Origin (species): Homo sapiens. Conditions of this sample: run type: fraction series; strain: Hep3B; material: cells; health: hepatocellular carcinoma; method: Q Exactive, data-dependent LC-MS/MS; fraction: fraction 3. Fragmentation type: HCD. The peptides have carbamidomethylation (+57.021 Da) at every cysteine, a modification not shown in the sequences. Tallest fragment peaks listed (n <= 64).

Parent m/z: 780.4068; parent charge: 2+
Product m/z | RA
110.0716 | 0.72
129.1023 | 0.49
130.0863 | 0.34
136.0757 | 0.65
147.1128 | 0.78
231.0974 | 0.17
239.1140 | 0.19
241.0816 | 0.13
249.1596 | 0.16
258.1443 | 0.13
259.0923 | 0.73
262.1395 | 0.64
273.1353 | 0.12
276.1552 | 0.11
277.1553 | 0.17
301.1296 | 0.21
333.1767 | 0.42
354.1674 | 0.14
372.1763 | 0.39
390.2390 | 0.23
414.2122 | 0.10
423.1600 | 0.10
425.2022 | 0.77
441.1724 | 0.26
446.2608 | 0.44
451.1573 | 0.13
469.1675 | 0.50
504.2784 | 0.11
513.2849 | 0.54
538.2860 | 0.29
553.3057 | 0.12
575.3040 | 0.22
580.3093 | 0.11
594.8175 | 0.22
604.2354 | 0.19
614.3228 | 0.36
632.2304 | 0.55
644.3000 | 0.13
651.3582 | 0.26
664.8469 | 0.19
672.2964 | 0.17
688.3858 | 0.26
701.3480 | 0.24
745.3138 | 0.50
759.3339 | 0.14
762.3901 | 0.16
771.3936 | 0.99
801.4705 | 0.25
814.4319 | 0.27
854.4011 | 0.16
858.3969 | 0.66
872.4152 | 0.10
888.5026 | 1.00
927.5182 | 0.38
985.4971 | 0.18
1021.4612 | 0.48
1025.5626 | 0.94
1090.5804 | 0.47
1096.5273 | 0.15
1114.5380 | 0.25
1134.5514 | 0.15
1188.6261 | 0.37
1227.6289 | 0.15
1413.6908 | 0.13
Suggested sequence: EELYHSLLELGEK
ID confidence: 90%
Could also be: n/a
Chemical formula: C70H110N16O24
Bond coverage: 11 of 12
Neutral mass: 1558.799 Da
Stretches of unproven order: none
Peaks accounted for:
- y8+, 888.5026
- prec-H2O++, 771.3936
- y9+, 1025.5626
- y1+, 147.1128
- b2+, 259.0923
- imm. H, 110.0716
- imm. Y, 136.0757
- y9++, 513.2849
- y1-H2O+, 129.1023
- y4+, 446.2608
- y3+, 333.1767
- b3+, 372.1763
- y10+, 1188.6261
- y1-NH3+, 130.0863
- y11++, 651.3582
- y6+, 688.3858
- y7+, 801.4705
- b9+, 1114.5380
- y10++, 594.8175
- y5+, 575.3040
- internal YH, 301.1296
- b8+, 985.4971
- b5+, 672.2964
- internal LY, 277.1553
- a2+, 231.0974
- b7-H2O+, 854.4011
- internal LY-CO, 249.1596
- b9-H2O+, 1096.5273
- b10+, 1227.6289
- b3-H2O+, 354.1674
- b6+, 759.3339
- b2-H2O+, 241.0816
- a5+, 644.3000
- y2-H2O+, 258.1443
- b12+, 1413.6908
- internal YH-CO, 273.1353
- y2+, 276.1552
- y9-H2O++, 504.2784
- internal LYH, 414.2122
- b7+, 872.4152
Looks chimeric with: DDTHYLLYIYDK, 2+, precursor 779.87. Ions: y2+ 262.1395, y3+ 425.2022, b4+ 469.1675, y4+ 538.2860, b5+ 632.2304, y5+ 701.3480, b6+ 745.3138, y6+ 814.4319, b7+ 858.3969, y7+ 927.5182, b8+ 1021.4612, y8+ 1090.5804, b9+ 1134.5514